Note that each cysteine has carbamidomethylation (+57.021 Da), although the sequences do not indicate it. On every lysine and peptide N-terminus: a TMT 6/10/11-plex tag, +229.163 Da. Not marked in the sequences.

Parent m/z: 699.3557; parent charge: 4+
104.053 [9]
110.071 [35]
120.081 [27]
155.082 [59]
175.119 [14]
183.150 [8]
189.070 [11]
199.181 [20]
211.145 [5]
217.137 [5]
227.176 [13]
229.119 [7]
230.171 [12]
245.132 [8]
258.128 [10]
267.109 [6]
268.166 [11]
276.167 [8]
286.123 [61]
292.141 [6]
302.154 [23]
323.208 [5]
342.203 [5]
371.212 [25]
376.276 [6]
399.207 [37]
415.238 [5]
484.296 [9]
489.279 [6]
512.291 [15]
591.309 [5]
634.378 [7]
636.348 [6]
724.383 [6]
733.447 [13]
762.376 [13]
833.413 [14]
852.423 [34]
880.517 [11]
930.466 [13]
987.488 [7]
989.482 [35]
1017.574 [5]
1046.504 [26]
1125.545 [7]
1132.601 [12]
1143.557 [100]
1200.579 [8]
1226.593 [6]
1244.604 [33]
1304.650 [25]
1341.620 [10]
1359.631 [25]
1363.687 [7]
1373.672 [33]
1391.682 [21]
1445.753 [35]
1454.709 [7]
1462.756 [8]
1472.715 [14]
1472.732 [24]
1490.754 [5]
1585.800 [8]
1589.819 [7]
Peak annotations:
- 110.071: imm(H)
- 120.081: imm(F)
- 175.119: y1
- 230.171: tag ion
- 276.167: y2
- 591.309: y5
- 634.378: b3
- 733.447: b4
- 762.376: y7
- 833.413: y8
- 880.517: b5
- 930.466: y9
- 987.488: y10
- 1017.574: b6
- 1132.601: b7
- 1304.650: b9
- 1363.687: a10
- 1373.672: b10-H2O
- 1391.682: b10
- 1462.756: a11
- 1472.732: b11-H2O
- 1490.754: b11
- 1589.819: b12
Leading candidate: QYLVFHDGDSVVFAGPAGNSVETR (secure, 99%)
Chemical formula: C122[13C]4H189N32[15N]O39
Explained intensity: 31%
Cleavages seen: 16 of 23
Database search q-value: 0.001
From protein: Acylamino-acid-releasing enzyme (APEH, P13798)
Location: 66-89
Species: Homo sapiens

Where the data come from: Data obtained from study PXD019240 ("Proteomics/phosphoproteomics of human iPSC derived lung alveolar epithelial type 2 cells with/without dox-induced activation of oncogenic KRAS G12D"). The sample was obtained from Homo sapiens. Recorded for this sample: strain: iPSC line with NKX2-1 GFP and SFTPC tdTomato reporters; material: iPSC-derived alveolar epithelial type 2 cells; genotype: doxycycline-inducible KRAS G12D in AAVS1; extract: whole proteome; tmt mix: doxycycline vs vehicle. The proteins had been digested by trypsin. Spectra were acquired on Q Exactive HF-X. Processing: isotope clusters collapsed and converted to charge 1; other peaks left as measured.